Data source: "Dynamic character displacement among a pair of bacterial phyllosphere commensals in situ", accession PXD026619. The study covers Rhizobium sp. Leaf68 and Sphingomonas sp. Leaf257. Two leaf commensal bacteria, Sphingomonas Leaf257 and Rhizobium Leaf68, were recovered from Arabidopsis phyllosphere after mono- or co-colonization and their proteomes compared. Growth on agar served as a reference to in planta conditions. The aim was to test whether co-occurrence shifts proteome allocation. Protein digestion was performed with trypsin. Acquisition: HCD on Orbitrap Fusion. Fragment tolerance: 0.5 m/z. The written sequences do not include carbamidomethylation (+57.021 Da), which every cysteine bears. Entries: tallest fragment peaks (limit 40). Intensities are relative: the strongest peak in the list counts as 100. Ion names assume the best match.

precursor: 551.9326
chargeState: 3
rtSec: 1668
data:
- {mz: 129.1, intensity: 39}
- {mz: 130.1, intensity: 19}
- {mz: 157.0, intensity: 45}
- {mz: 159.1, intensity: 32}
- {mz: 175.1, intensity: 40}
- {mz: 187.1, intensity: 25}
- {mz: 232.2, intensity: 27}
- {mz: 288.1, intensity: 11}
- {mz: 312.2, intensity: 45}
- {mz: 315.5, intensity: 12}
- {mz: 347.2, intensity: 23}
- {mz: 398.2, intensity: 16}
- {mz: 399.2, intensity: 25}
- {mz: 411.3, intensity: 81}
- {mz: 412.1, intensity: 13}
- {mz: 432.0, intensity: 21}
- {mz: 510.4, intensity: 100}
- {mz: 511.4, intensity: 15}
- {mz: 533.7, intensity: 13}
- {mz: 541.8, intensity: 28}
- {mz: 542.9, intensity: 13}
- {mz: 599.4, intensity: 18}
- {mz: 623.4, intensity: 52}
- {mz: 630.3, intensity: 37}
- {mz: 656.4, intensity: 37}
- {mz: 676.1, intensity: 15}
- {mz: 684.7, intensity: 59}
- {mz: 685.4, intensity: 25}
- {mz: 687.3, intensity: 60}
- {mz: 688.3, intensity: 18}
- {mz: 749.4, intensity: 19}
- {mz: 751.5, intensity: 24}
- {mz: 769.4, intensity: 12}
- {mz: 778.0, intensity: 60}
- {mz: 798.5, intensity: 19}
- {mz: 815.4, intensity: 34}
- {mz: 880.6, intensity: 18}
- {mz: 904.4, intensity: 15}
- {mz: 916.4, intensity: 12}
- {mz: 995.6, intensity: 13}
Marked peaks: y1 +R = 175.1; y2 +H = 312.2; y3 +V = 411.3; y4 +V = 510.4; y5 +I = 623.4; y6 +Q = 751.5; y7 +E = 880.6; y8 +D = 995.6; y9++ +S = 541.8; y10++ +D = 599.4; y12++ +GG = 656.4; y13++ +G = 684.7; y14++ +E = 749.4; y15++ +G = 778.0; a2 = 129.1; y3 M+1 = 412.1; y4 M+1 = 511.4
Likeliest peptide: VGEGGGDSDEQIVVHR, probability 99%
Modified residues: none; Chemical formula: C67H108N22O27; Error: +0.3 ppm; Intensity explained: 55%; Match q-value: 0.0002; From protein: NUDIX hydrolase (HKX05_15300, A0A7Y7QWN4); Protein positions: 127-142; Observed mass: 1652.776 Da